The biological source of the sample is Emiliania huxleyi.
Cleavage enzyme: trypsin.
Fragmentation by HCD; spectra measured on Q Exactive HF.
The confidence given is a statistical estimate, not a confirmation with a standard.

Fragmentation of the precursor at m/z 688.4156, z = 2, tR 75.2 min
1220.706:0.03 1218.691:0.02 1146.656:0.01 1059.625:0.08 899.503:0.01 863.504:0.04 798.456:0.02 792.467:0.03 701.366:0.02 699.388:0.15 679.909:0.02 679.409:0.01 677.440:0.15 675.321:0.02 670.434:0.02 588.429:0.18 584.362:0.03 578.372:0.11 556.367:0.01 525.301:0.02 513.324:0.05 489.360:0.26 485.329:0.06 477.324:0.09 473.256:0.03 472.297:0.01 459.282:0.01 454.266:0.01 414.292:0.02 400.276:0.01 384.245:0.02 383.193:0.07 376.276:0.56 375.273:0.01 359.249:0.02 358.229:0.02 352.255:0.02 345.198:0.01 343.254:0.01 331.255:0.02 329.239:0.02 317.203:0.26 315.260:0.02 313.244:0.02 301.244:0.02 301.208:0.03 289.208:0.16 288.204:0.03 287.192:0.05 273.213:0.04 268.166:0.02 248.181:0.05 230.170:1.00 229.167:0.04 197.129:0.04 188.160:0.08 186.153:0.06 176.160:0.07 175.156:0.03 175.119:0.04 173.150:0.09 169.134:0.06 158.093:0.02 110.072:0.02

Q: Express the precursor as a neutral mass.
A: Result 1374.817 Da; calc: (m/z − 1.00728) × 2.

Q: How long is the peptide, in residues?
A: 9 residues long.

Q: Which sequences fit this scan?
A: [TMT6plex]-SPVADVTTK[TMT6plex] (prob. 0.99)

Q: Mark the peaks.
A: 376.276 is y1 | 477.324 is y2 | 578.372 is y3 | 677.440 is y4 | 792.467 is y5 | 863.504 is y6 | 1059.625 is y8 | 317.203 is b1 | 513.324 is b3 | 584.362 is b4 | 699.388 is b5 | 798.456 is b6 | 899.503 is b7 | 359.249 is y1-NH3 | 289.208 is a1 | 485.329 is a3 | 556.367 is a4 | 679.409 is parent-H2O 2+ | 169.134 is int. PV-CO | 197.129 is int. PV | 268.166 is int. PVA | 383.193 is int. PVAD | 230.170 is tag ion | 679.909 is parent-H2O 2+ isotope

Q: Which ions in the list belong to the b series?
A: b1, b3, b4, b5, b6 and b7.

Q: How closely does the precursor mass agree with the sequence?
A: The expected m/z is 688.4135, making the error +3.1 ppm.